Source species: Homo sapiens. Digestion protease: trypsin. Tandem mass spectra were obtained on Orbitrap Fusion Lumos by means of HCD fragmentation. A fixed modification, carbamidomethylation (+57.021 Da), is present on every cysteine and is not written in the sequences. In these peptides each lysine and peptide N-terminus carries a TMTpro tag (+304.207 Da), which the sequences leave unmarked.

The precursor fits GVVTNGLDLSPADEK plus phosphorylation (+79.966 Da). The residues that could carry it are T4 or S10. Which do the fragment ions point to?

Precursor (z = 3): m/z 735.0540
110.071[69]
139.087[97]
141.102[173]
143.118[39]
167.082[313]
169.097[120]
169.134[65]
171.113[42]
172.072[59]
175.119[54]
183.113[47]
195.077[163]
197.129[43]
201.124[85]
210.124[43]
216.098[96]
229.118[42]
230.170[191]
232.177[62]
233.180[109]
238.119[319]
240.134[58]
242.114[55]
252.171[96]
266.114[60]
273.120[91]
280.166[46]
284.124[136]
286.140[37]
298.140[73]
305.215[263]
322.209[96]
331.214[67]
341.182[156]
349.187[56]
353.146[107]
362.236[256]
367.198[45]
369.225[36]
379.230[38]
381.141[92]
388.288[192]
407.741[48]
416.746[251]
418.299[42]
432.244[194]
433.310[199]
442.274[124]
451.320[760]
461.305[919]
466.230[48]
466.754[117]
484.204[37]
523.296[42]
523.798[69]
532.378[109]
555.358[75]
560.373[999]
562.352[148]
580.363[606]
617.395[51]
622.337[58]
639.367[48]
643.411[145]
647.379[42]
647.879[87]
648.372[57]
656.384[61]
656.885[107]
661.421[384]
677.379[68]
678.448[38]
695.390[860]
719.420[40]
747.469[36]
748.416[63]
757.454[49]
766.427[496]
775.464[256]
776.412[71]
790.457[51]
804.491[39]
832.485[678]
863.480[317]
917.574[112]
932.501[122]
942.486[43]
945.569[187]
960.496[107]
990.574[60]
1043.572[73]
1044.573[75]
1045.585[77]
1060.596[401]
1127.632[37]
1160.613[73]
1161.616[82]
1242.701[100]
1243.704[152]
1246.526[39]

What is seen for b(4) at 661.421, b(6) at 832.485 and b(8) at 1060.596 fits S10 and does not fit T4. The modified site is S10, giving GVVTNGLDLS[+79.9663]PADEK.

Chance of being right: 99%
Annotation:
141.102 int(PA-CO)
143.118 int(GL-CO)
169.097 int(PA)
171.113 int(GL)
172.072 int(NG)
183.113 int(VT-H2O)
201.124 int(VT)
216.098 int(TN)
229.118 int(LD)
273.120 int(TNG)
284.124 int(PAD)
286.140 int(GLD)
305.215 intact tag
362.236 b(1)
432.244 y(5)²⁺
433.310 a(2)
451.320 y(1)
461.305 b(2)
466.754 y(6)-H3PO4²⁺
523.296 y(7)-H3PO4²⁺
532.378 a(3)
560.373 b(3)
562.352 y(2)-H2O
580.363 y(2)
643.411 b(4)-H2O
661.421 b(4)
677.379 y(3)-H2O
695.390 y(3)
747.469 a(5)
748.416 y(4)-H2O
757.454 b(5)-H2O
766.427 y(4)
775.464 b(5)
804.491 a(6)
832.485 b(6)
863.480 y(5)
917.574 a(7)
932.501 y(6)-H3PO4
945.569 b(7)
1043.572 b(8)-NH3
1044.573 b(8)-NH3 isotope
1045.585 y(7)-H3PO4
1060.596 b(8)
1160.613 y(8)-H3PO4
1161.616 y(8)-H3PO4 isotope
1242.701 b(10)-H3PO4
1243.704 b(10)-H3PO4 isotope